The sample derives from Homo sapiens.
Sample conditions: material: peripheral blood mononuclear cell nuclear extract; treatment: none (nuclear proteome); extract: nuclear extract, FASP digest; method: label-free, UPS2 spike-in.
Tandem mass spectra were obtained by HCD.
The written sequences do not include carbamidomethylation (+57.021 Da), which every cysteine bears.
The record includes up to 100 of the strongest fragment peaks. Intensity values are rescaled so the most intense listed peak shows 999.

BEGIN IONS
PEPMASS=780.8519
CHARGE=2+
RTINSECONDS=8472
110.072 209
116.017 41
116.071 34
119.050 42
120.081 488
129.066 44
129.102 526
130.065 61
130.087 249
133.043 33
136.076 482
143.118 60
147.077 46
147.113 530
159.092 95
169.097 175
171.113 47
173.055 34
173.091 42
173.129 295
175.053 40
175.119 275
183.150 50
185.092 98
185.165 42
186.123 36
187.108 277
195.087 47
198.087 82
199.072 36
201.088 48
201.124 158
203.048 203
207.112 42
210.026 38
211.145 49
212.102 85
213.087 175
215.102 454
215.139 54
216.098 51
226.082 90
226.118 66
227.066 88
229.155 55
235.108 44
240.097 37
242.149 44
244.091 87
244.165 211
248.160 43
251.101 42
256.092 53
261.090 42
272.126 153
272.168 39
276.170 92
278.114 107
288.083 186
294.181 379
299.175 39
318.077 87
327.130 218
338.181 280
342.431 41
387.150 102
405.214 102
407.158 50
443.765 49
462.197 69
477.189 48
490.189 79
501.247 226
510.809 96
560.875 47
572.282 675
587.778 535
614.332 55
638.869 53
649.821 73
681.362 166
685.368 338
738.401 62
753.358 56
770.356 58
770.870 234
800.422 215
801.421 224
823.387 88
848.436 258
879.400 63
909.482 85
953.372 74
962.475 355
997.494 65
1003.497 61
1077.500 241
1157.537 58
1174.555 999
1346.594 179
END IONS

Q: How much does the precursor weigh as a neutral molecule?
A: Taking the proton mass 1.00728 off the m/z and then multiplying by 2 gives 1559.689 Da.

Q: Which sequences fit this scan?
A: VDGDPDNYIAYYR
Estimated confidence: 0.99
Lower-ranked matches: -

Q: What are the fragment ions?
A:
175.119  y1
338.181  y2
501.247  y3
572.282  y4
685.368  y5
848.436  y6
962.475  y7
1077.500  y8
1174.555  y9
587.778  y9++
1346.594  y11
215.102  b2
272.126  b3
387.150  b4
1157.537  y9-NH3
187.108  a2
173.055  internal-DG
185.092  internal-DP-CO
207.112  internal-AY-CO
213.087  internal-DP
235.108  internal-AY
278.114  internal-NY
288.083  internal-DGD
327.130  internal-PDN
136.076  immonium Y

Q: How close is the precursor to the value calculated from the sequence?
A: The m/z calculates to 780.8519, so the error is 0.0 ppm.